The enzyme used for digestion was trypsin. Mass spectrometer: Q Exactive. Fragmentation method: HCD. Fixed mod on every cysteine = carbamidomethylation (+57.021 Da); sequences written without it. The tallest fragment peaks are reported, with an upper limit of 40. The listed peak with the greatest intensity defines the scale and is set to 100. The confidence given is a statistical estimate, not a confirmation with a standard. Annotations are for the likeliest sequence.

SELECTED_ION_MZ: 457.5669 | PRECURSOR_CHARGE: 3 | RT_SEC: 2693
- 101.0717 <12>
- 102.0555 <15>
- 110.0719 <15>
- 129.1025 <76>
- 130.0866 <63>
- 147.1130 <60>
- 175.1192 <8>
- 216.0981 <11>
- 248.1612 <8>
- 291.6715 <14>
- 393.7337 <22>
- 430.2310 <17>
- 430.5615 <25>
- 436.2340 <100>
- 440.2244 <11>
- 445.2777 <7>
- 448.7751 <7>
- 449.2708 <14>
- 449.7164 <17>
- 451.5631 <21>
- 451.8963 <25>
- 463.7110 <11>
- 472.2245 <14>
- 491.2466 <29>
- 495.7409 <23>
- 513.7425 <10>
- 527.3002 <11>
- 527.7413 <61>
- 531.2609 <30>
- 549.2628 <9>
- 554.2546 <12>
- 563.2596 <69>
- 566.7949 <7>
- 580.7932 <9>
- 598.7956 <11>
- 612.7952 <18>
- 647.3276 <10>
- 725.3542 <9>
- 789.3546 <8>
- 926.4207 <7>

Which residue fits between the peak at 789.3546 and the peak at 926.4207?
The residue mass of histidine (H) is 137.0589, which matches the gap of 137.0661.

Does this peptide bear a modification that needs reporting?
Yes, this peptide carries oxidation on M5.

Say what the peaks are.
y1 +K at 147.11; y4 +QAV at 445.28; y5²⁺ +H at 291.67; b4 at 527.30; b6 +M(ox)D at 789.35; b7 +H at 926.42; b7²⁺ at 463.71; b8²⁺ +Q at 527.74; b9²⁺ +A at 563.26; b10²⁺ +V at 612.80; y1-H2O at 129.10; y1-NH3 at 130.09; b6-CH4SO at 725.35; b9-H2O²⁺ at 554.25; a1 at 102.06; p-CH4SO³⁺ at 436.23; p-H2O³⁺ at 451.56; p-NH3³⁺ at 451.90; Q immonium at 101.07; H immonium at 110.07

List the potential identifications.
ERLQM(ox)DHQAVK, probability 99%

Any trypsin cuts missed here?
1, after R2.